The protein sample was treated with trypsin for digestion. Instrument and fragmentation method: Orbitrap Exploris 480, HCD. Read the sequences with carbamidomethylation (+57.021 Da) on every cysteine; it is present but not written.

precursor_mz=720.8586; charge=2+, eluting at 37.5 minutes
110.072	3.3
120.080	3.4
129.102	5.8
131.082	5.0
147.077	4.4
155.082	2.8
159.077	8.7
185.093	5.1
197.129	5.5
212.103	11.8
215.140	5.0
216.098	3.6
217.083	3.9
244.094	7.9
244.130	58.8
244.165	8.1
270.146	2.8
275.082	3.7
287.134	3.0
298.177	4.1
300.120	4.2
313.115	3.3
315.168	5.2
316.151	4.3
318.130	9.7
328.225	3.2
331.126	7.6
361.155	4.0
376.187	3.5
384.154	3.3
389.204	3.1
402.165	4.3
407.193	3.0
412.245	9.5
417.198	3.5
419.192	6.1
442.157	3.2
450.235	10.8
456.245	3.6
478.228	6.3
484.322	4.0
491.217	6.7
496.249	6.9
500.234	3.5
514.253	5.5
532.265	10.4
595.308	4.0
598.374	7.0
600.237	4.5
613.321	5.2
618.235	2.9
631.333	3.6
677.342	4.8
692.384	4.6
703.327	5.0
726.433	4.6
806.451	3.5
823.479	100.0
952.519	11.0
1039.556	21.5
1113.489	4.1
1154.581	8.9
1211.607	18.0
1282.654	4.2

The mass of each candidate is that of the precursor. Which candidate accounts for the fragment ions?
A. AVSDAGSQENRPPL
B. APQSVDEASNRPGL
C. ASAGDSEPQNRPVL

Option C. How many b and y ions does each candidate match? 0 for A, 0 for B and 16 for C.

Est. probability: 0.99
Interpreted peaks:
m/z 328.225: y(3)
m/z 484.322: y(4)
m/z 598.374: y(5)
m/z 726.433: y(6)
m/z 823.479: y(7)
m/z 412.245: y(7)++
m/z 952.519: y(8)
m/z 1039.556: y(9)
m/z 1154.581: y(10)
m/z 1211.607: y(11)
m/z 1282.654: y(12)
m/z 159.077: b(2)
m/z 287.134: b(4)
m/z 402.165: b(5)
m/z 618.235: b(7)
m/z 1113.489: b(11)
m/z 806.451: y(7)-NH3
m/z 212.103: b(3)-H2O
m/z 384.154: b(5)-H2O
m/z 600.237: b(7)-H2O
m/z 131.082: a(2)
m/z 197.129: int. PV
m/z 216.098: int. SAG
m/z 217.083: int. SE
m/z 244.094: int. AGD
m/z 331.126: int. SAGD
m/z 692.384: int. PQNRPV